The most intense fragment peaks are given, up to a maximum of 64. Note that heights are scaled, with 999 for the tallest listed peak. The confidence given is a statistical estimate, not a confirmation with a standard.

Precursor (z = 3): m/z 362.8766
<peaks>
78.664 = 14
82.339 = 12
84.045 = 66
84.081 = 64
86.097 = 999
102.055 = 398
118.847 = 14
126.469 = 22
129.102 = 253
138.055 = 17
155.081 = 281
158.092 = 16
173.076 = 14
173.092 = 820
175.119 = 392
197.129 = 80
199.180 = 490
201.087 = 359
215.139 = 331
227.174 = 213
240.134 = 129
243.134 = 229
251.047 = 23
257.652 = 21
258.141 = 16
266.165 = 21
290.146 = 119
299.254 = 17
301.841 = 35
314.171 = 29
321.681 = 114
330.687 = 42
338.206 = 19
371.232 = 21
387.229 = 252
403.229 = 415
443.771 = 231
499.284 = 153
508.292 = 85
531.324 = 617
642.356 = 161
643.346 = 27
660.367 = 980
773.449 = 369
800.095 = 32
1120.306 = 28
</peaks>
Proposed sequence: AELLEKIDR (0.99)
PTMs: none
Precursor error: -0.1 ppm
Intensity explained: 89%
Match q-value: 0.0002
Species: Sordaria macrospora
Neutral mass: 1085.608 Da
Peptide ends: one end was not made by the enzyme
Stretches of unproven order: none
Peak labels: imm(E-18) = 84.045; imm(K-17) = 84.081; imm(L/I) = 86.097; imm(E) = 102.055; y1-17 = 158.092; a2 = 173.092; y1 = 175.119; int LL-28 = 199.180; b2 = 201.087; int EL-28 = 215.139; int LL = 227.174; int EL = 243.134; y4-17(2+) = 257.652; y4(2+) = 266.165; y2 = 290.146; b3 = 314.171; y5-18(2+) = 321.681; y5(2+) = 330.687; y6(2+) = 387.229; y3 = 403.229; y7(2+) = 443.771; y8-18(2+) = 499.284; y8(2+) = 508.292; y4 = 531.324; y5-18 = 642.356; y5-17 = 643.346; y5 = 660.367; y6 = 773.449

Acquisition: The specimen is from Sordaria macrospora. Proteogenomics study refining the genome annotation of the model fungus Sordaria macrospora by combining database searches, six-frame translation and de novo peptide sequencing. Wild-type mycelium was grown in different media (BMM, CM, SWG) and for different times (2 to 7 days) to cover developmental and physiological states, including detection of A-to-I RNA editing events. Recorded for this sample: strain: R19027 (wild type); genotype: wild type; genome: PRJNA391581; material: mycelium; time: 7 days; medium: BMM liquid medium; method: trypsin digestion, pH 8. Proteins were digested with trypsin.